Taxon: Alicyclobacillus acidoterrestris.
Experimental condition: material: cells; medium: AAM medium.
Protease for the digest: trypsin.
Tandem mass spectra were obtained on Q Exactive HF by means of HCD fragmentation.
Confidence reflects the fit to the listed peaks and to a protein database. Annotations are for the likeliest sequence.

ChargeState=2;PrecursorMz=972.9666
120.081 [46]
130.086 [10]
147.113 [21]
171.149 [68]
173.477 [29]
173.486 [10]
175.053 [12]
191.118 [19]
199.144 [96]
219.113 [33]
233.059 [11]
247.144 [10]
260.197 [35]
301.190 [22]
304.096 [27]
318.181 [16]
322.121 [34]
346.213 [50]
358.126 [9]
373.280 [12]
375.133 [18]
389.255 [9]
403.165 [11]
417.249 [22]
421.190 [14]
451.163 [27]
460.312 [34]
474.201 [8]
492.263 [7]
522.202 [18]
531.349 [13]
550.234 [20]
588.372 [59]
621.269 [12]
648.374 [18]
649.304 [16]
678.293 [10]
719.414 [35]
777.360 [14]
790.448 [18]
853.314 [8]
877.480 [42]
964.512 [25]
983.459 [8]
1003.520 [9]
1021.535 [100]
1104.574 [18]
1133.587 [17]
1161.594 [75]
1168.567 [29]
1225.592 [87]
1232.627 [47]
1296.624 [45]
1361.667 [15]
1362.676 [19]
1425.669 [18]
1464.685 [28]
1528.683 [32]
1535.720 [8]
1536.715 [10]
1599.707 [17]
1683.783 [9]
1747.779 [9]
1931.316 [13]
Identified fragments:
147.113	y1
260.197	y2
373.280	y3
460.312	y4
531.349	y5
588.372	y6
719.414	y7
790.448	y8
877.480	y9
964.512	y10
1021.535	y11
1168.567	y12
1225.592	y13
1296.624	y14
1425.669	y15
1528.683	y16
1599.707	y17
199.144	b2
346.213	b3
417.249	b4
649.304	b6
777.360	b8
130.086	y1-NH3
1003.520	y11-H2O
1104.574	y12-CH4SO
1161.594	y13-CH4SO
1232.627	y14-CH4SO
1361.667	y15-CH4SO
1464.685	y16-CH4SO
1535.720	y17-CH4SO
171.149	a2
389.255	a4
175.053	int. AC
191.118	int. FA-CO
219.113	int. FA
233.059	int. CE
247.144	int. VF
304.096	int. ACE
318.181	int. VFA
322.121	int. FAC
375.133	int. ACEA
421.190	int. VFAC
451.163	int. FACE
120.081	immonium F
1362.676	y15-CH4SO+i
1536.715	y17-CH4SO+i
Suggested sequence: VVFACEAGM(ox)GSSAMGASILK, probability 0.99
Mods: oxidation on M9 | Molecular formula: C82H137N21O27S3 | Bond coverage: 18 of 19 | Order not shown by the fragments: none